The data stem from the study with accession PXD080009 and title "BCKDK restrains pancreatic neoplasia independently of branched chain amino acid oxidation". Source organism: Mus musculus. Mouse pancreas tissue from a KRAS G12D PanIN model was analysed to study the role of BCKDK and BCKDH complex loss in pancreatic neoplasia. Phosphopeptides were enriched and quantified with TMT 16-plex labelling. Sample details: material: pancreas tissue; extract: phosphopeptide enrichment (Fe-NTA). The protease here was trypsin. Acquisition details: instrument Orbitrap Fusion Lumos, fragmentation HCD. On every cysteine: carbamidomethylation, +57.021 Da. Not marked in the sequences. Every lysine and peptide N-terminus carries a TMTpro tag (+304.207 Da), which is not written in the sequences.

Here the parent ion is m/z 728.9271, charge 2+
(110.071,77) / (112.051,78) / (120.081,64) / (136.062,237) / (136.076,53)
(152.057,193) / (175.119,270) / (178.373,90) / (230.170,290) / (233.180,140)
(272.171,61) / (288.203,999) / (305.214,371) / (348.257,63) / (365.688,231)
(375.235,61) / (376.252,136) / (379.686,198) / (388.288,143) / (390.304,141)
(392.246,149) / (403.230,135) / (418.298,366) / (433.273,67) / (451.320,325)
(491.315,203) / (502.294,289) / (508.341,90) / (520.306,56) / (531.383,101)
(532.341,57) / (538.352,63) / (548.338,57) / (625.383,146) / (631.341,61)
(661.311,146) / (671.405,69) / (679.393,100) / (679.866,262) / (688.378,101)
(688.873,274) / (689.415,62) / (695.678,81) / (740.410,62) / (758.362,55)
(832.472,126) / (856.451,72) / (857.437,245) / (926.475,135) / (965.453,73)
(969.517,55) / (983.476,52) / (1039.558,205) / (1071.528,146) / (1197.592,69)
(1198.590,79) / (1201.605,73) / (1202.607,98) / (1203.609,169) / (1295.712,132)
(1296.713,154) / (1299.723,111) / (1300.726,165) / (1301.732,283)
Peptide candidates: {"ILGEDSSK": 0.99}
Modified residues: only the fixed ones; Elemental formula: C51[13C]14H111N11[15N]4O21; Calculated mass: 1455.8430 Da; Matched intensity: 21%; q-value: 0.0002
Fragment ions:
mz,ion
305.214,tag ion
390.304,a1
418.298,b1
451.320,y1
531.383,b2
538.352,y2
625.383,y3
740.410,y4
832.472,b5
926.475,y6
1039.558,y7